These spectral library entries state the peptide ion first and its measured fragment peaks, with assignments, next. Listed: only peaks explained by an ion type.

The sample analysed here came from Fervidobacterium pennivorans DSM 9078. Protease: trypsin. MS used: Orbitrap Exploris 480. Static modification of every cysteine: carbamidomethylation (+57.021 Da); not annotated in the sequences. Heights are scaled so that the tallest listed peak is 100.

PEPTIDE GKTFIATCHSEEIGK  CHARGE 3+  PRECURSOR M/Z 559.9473
120.08|16 "immonium F"
129.10|100 "y1-H2O"
130.09|10 "y1-NH3"
147.11|19 "y1"
169.10|5 "b2-NH3"
186.12|33 "b2"
187.11|4 "y2-NH3"
204.13|48 "y2"
269.16|4 "b3-H2O"
530.74|5 "y9++"
557.25|6 "y10-H2O++"
566.26|5 "y10++"
622.80|6 "y11++"
662.33|7 "y6"
696.34|5 "y12++"
799.39|6 "y7"
1060.48|5 "y9"
1131.51|10 "y10"
Match probability: 0.99

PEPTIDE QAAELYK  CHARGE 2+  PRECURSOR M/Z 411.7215
129.10|74 "y1-H2O"
130.09|67 "y1-NH3"
136.08|74 "immonium Y"
143.08|5 "int. AA"
147.11|100 "y1"
172.11|14 "a2"
173.09|9 "int. AE-CO"
182.09|19 "b2-H2O"
183.08|18 "b2-NH3"
200.10|7 "b2"
201.09|43 "int. AE"
215.14|3 "int. EL-CO"
243.14|6 "int. EL"
249.16|12 "int. LY-CO"
253.13|8 "b3-H2O"
254.11|12 "b3-NH3"
272.12|7 "int. AAE"
277.16|3 "int. LY"
292.17|8 "y2-H2O"
310.18|65 "y2"
312.18|4 "y5++"
314.17|17 "int. AEL"
382.17|43 "b4-H2O"
383.16|18 "b4-NH3"
385.21|3 "int. AAEL"
402.72|53 "precursor-H2O++"
423.26|36 "y3"
495.26|44 "b5-H2O"
534.29|16 "y4-H2O"
552.30|27 "y4"
605.33|6 "y5-H2O"
623.34|37 "y5"
658.32|7 "b6-H2O"
676.33|2 "b6"
694.37|14 "y6"
Match probability: 0.99